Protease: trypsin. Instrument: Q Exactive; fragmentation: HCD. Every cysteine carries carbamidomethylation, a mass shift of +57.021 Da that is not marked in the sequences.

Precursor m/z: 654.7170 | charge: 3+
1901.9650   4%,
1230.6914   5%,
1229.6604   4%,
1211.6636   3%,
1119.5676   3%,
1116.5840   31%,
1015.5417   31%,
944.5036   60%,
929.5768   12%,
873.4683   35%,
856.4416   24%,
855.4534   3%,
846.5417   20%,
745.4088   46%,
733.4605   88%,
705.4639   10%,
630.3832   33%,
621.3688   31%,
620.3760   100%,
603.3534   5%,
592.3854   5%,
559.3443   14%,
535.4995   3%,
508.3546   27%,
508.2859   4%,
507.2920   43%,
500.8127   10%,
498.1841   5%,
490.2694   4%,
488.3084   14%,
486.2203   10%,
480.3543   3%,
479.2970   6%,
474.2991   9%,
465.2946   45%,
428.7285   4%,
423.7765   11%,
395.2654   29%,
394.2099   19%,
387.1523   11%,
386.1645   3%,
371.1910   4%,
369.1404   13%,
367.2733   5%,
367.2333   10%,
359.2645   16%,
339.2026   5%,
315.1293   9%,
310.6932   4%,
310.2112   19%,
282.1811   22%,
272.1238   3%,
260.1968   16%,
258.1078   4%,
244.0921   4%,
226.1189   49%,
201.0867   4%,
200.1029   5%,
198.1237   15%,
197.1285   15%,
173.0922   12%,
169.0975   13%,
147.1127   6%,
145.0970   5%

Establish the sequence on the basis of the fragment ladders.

Precursor record: m/z 654.7170 | charge 3+ | neutral mass 1961.129 Da.

From a start of water plus a proton (19.018), the y ions read from the C-terminal end:
y1 147.1127: +128.0949 = K
y2 260.1968: +113.0841 = L/I
y3 359.2645: +99.0677 = V
y4 488.3084: +129.0439 = E
y5 559.3443: +71.0359 = A
y6 630.3832: +71.0389 = A
y7 745.4088: +115.0256 = D
y8 873.4683: +128.0595 = Q
y9 944.5036: +71.0353 = A
y10 1015.5417: +71.0381 = A
y11 1116.5840: +101.0423 = T
Going from the last y ion to the whole peptide (MH+): 845.55 = a gap (residues unknown)

b ions in order from the N-terminus, measured from a proton (1.007):
b2 226.1189: +225.1116 = tentatively P + Q, order unknown
b4 394.2099: +168.0910 = tentatively A + P, order unknown
b5 507.2920: +113.0821 = L/I
b6 620.3760: +113.0840 = L/I
b7 733.4605: +113.0845 = L/I
b8 846.5417: +113.0812 = L/I

So far the sequence reads {225.1116}{168.0910}LLLLTAAQDAAEVLK, with masses in place of the unread parts. Each L may be isoleucine.

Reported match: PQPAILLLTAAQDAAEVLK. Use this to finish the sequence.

225.1116 = PQ (calculated 225.111)
168.0910 = PA (calculated 168.090)
The peptide's calculated mass is 1961.120 Da.

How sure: high
Ion assignments: 145.0970 = internal TA-CO, 147.1127 = y1, 169.0975 = internal PA, 173.0922 = internal TA, 198.1237 = a2, 200.1029 = internal AQ, 201.0867 = internal AE, 226.1189 = b2, 244.0921 = internal QD, 258.1078 = internal DAA, 260.1968 = y2, 272.1238 = internal AAE, 282.1811 = internal PAI, 315.1293 = internal AQD, 359.2645 = y3, 371.1910 = internal AAEV, 386.1645 = internal AAQD, 387.1523 = internal DAAE, 394.2099 = b4, 395.2654 = internal PAIL, 428.7285 = y8-NH3^2, 479.2970 = a5, 488.3084 = y4, 490.2694 = b5-NH3, 507.2920 = b5, 559.3443 = y5, 592.3854 = a6, 603.3534 = b6-NH3, 620.3760 = b6, 630.3832 = y6, 705.4639 = a7, 733.4605 = b7, 745.4088 = y7, 846.5417 = b8, 855.4534 = y8-H2O, 856.4416 = y8-NH3, 873.4683 = y8, 929.5768 = b9-H2O, 944.5036 = y9, 1015.5417 = y10, 1116.5840 = y11, 1211.6636 = y12-H2O